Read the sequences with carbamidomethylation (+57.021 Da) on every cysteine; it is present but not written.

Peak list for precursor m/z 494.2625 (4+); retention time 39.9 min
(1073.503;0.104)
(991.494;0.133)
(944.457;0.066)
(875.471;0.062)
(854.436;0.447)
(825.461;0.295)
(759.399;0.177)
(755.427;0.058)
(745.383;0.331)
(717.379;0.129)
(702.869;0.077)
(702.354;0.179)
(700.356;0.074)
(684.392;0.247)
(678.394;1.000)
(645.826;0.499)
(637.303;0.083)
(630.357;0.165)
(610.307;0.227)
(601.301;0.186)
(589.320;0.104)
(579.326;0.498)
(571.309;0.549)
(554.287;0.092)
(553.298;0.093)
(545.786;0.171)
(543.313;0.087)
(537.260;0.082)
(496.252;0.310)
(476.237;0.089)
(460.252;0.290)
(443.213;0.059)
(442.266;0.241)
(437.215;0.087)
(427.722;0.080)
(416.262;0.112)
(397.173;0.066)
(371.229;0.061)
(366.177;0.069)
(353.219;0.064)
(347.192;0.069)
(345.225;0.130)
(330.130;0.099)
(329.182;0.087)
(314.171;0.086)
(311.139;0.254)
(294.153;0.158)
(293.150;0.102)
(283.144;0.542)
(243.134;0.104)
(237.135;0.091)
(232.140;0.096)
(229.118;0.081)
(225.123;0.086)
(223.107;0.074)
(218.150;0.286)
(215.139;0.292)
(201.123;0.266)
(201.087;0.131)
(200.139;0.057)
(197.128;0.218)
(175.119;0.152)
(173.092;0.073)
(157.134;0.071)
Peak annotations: none made
Hits: unassigned

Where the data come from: Conditions of this sample: organism: Dichocoenia stokesii; material: coral nubbin (tissue with skeleton). The enzyme used for digestion was trypsin. Measurements were performed with Orbitrap Fusion Lumos as the instrument.